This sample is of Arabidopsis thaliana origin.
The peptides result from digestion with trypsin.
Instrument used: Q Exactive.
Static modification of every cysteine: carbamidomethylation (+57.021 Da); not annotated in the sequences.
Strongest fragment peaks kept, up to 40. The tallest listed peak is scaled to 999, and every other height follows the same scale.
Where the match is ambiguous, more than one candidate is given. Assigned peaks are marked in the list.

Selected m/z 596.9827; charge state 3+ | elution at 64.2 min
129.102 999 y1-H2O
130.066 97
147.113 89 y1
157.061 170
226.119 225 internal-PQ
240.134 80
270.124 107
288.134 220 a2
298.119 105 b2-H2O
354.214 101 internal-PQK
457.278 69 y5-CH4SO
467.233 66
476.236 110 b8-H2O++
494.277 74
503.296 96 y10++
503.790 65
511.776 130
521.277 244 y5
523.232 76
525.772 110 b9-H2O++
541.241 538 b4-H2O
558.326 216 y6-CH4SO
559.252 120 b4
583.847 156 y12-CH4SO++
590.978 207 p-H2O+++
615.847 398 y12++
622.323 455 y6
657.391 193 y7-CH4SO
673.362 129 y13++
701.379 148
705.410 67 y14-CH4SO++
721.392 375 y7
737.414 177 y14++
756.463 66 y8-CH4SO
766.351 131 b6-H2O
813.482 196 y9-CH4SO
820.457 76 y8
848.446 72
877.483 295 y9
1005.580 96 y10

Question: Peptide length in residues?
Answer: 16 residues long.

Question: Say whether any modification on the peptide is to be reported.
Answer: Yes, it bears oxidation on M14.

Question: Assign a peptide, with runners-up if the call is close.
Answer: {"EWKDPQKGVVTGGM(+15.99)IK": 0.99}